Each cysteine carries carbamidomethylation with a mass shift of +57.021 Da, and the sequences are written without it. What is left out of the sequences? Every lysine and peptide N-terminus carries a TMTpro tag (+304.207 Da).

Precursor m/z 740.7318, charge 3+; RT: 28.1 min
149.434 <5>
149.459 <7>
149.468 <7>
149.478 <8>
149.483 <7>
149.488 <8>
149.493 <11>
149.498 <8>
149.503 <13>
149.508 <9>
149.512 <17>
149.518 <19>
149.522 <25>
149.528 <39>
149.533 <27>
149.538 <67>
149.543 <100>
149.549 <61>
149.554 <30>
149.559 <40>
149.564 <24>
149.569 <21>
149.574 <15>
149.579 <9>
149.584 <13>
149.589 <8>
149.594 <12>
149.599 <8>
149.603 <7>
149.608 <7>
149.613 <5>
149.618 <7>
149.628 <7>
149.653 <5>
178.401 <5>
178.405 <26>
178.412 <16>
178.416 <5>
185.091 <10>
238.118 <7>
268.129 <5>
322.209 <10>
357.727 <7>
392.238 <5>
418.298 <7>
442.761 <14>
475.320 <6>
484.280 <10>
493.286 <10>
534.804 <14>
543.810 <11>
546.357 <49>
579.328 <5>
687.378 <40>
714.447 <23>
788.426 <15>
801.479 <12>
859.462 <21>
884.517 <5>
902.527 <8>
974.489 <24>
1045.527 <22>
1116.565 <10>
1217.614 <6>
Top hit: LGAPASTTTAADATPSGSLAR [0.99]
Modified residues: only the fixed ones | Formula: C87[13C]7H159N25[15N]2O34 | Calculated mass: 2219.1718 Da | Mass error: +0.8 ppm | Explained intensity: 23% | Bonds covered: 13 of 20 | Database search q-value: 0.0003 | From protein: Coronin-1B (CORO1B, Q9BR76) | Location: 426-446 | Taxon: Homo sapiens | Residues whose order the peaks leave open: P4-A5, P15-R21
Peak assignments:
418.298 b1
475.320 b2
546.357 b3
687.378 y7
714.447 b5
788.426 y8
801.479 b6
859.462 y9
884.517 b7-H2O
902.527 b7
974.489 y10
1045.527 y11
1116.565 y12
1217.614 y13

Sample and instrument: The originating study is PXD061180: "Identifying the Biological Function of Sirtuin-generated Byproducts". Source species: Homo sapiens. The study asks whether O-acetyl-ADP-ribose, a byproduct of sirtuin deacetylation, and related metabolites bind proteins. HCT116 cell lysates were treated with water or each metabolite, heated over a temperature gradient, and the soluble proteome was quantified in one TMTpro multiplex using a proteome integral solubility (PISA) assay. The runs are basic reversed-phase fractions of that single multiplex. Sample conditions: strain: HCT116; material: cell lysate; extract: soluble fraction after 48-58 °C heat gradient; multiplexed treatments: water control, O-acetyl-ADP-ribose, ADP-ribose, nicotinamide, NAD, AMP (1 mM each). Cleaved with trypsin. For these measurements the instrument was Orbitrap Fusion Lumos and fragmentation was done by HCD.